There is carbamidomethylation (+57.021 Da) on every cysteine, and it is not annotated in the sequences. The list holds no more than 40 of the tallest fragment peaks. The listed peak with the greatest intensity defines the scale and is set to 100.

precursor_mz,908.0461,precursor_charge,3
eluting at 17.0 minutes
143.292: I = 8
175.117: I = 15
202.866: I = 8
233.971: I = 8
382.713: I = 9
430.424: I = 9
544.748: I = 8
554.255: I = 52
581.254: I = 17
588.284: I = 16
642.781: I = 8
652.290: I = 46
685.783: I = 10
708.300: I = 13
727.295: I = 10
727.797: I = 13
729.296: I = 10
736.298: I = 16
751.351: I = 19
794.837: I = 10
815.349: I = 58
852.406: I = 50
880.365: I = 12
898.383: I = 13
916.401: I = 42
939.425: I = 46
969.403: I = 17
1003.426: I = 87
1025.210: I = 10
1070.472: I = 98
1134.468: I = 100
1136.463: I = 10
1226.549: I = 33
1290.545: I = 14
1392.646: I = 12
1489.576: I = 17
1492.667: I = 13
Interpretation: LSSHEPCSATCTTGVMSTYAM[+15.9949]CVR - confident
Chemical formula: C108H176N32O40S5; Monoisotopic mass: 2721.1325 Da; Explained intensity: 79%; Bond coverage: 14 of 23; Measured neutral mass: 2721.116 Da
Peak annotations: 175.12 is y1, 554.26 is b5, 581.25 is y4, 652.29 is y5, 736.30 is b14-H2O^2, 751.35 is y6-CH4SO, 794.84 is b15^2, 815.35 is y6, 852.41 is y7-CH4SO, 880.37 is b8-H2O, 898.38 is b8, 916.40 is y7, 939.43 is y8-CH4SO, 969.40 is b9, 1003.43 is y8, 1070.47 is b10, 1134.47 is y9, 1290.55 is y11, 1489.58 is b14, 1492.67 is y13

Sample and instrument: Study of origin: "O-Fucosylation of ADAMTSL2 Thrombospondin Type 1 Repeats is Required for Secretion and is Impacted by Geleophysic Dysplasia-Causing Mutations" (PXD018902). Origin (species): Mus musculus. The study maps glycan modifications on the thrombospondin type 1 repeats of ADAMTSL2, including O-fucosylation, glucose-fucose elongation, C-mannosylation and N-glycosylation. Recombinant mouse ADAMTSL2 (wild type or the geleophysic dysplasia mutant S641L) was expressed in HEK293T cells, purified and digested with trypsin or chymotrypsin for glycopeptide mass spectrometry. Proteins were subjected to digestion with trypsin. Instrument: Q Exactive; fragmentation: HCD.